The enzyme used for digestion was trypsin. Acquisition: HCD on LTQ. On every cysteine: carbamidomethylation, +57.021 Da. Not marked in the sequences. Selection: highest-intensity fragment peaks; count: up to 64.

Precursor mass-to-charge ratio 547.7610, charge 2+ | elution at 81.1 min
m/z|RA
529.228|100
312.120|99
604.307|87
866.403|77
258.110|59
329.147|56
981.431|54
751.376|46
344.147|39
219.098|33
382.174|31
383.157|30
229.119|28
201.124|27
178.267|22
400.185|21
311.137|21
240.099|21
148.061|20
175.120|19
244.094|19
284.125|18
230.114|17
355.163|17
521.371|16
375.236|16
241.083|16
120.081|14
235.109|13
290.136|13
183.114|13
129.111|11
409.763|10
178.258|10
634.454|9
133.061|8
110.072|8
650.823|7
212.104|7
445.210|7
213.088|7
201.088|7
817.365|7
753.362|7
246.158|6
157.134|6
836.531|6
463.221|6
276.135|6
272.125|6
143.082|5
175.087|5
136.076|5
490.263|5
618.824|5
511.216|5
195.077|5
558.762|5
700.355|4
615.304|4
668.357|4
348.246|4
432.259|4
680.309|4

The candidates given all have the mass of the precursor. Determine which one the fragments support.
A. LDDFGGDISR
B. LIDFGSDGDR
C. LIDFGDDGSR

Candidate A, LDDFGGDISR.

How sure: 99%
Identified fragments: {"604.307": "y6", "866.403": "y8", "981.431": "y9", "751.376": "y7", "344.147": "b3", "229.119": "b2", "201.124": "a2", "175.120": "y1", "375.236": "y3", "120.081": "F immonium", "490.263": "y4"}